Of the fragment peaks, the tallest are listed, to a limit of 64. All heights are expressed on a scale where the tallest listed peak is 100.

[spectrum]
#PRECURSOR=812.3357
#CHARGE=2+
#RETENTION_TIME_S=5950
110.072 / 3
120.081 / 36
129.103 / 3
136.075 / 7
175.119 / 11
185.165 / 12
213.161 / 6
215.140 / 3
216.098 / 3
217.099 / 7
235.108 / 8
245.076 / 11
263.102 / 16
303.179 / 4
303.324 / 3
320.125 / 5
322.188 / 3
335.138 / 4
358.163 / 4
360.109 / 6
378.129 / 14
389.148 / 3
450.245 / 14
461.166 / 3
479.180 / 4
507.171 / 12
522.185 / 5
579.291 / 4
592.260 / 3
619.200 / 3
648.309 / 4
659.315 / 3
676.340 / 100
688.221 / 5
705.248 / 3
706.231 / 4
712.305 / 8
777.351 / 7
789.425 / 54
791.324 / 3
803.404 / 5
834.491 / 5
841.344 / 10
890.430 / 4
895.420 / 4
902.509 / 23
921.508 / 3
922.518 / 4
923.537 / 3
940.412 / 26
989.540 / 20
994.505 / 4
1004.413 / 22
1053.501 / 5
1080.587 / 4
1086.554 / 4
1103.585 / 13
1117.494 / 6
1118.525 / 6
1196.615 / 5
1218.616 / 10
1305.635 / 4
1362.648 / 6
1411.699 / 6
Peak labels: 120.081 -> F immonium, 136.075 -> Y immonium, 175.119 -> y1, 235.108 -> a2, 263.102 -> b2, 358.163 -> DEI internal, 378.129 -> b3, 507.171 -> b4, 648.309 -> y5-CH4SO, 712.305 -> y5, 777.351 -> y6-CH4SO, 841.344 -> y6, 940.412 -> y7-CH4SO, 1004.413 -> y7, 1053.501 -> y8-CH4SO, 1117.494 -> y8
Best hit: FDDEIYENFM[+15.9949]ER - 0.99
Mods: oxidation on M10
Molecular formula: C71H98N16O26S
Mass error: +0.6 ppm
Share of listed intensity explained: 32%
Bonds covered: 7 of 11
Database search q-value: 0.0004
Order not shown by the fragments: F1-D2, N8-E11
Likely co-fragmented peptide: FDGSDNSILPEGAFR (2+), giving 320.125 -> b3, 322.188 -> y2, 450.245 -> y4, 522.185 -> b5, 579.291 -> y5, 676.340 -> y6, 789.425 -> y7, 902.509 -> y8, 989.540 -> y9, 1103.585 -> y10, 1305.635 -> y12

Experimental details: Digested with trypsin. Method used for fragmentation: HCD.